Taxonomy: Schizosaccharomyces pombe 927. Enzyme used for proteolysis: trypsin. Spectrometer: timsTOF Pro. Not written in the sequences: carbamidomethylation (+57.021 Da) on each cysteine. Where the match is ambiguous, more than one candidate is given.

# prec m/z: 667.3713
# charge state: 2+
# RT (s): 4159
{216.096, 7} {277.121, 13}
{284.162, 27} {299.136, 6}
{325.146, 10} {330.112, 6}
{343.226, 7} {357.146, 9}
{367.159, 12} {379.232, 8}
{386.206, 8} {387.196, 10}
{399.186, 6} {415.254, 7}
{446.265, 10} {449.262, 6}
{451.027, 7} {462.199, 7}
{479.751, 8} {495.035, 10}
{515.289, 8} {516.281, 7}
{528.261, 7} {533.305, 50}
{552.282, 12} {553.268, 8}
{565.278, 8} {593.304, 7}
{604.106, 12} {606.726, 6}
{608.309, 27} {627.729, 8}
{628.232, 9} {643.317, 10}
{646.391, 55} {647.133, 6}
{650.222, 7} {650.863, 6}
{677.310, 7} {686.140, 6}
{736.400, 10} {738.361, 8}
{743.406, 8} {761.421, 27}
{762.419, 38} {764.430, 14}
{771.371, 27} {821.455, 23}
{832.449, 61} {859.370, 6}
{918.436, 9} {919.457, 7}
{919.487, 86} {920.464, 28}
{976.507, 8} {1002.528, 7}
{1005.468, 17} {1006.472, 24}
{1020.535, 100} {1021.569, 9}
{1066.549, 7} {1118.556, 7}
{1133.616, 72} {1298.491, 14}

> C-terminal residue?
Arginine, R.

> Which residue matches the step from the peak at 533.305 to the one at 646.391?
Subtraction gives 113.086, which matches the residue mass of leucine or isoleucine (L/I) (113.084).

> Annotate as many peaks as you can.
446.265: y4, 533.305: y5, 646.391: y6, 761.421: y7, 832.449: y8, 919.487: y9, 1020.535: y10, 1133.616: y11, 415.254: b4, 515.289: y5-18, 516.281: y5-17, 743.406: y7-18, 1002.528: y10-18

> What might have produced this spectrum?
* TVLTSADISSALR (confidence 99%)
Likely interfering peptide: TNLSFYGFEQK, 2+, precursor 667.33. Ions: 608.309: y5, 771.371: y6, 918.436: y7, 1005.468: y8, 1118.556: y9